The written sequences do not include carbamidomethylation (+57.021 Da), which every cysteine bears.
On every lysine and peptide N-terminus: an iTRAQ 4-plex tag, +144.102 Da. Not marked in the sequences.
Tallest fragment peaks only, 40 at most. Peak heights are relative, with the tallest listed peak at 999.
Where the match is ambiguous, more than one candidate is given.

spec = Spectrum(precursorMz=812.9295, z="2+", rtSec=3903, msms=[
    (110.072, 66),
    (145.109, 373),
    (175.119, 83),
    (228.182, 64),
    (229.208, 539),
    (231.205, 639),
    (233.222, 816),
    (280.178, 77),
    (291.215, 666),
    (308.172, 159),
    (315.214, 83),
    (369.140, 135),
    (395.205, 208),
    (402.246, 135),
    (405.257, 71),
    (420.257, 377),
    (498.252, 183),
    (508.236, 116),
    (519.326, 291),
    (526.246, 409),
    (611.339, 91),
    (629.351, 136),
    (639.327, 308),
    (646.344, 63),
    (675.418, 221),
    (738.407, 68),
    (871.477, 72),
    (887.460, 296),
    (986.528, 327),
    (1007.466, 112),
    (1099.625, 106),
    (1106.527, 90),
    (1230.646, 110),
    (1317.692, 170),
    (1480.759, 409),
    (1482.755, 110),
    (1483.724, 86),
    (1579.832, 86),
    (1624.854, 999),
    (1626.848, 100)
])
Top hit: YSMLVN[Ammonia-loss]DGVVEK
Confidence in the match: 75%
Neutral mass: 1623.844 Da
Matched peaks:
precursor: 1624.854
y1: 291.215
b3: 526.246
y2: 420.257
tag ion: 145.109
y8: 986.528
b4: 639.327
y7: 887.460
y3: 519.326
y5: 675.418
b2: 395.205
a3: 498.252
y11: 1317.692
b1: 308.172
y2-H2O: 402.246
internal-VN[Ammonia-loss]DG: 369.140
b3-H2O: 508.236
b8: 1007.466
y10: 1230.646
y9: 1099.625
b9: 1106.527
a1: 280.178
b5: 738.407

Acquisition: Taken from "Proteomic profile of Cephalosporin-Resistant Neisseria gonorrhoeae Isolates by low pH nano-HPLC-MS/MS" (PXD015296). Taxonomy: Neisseria gonorrhoeae. Recorded for this sample: material: cells; medium: GC agar; time: 20 h growth; extract: whole-cell lysate, tryptic peptides; itraq channels: reference strain ATCC 49226 (114) and three cephalosporin-resistant clinical isolates (115, 116, 117). Protein digestion was performed with trypsin. MS instrument: Q Exactive.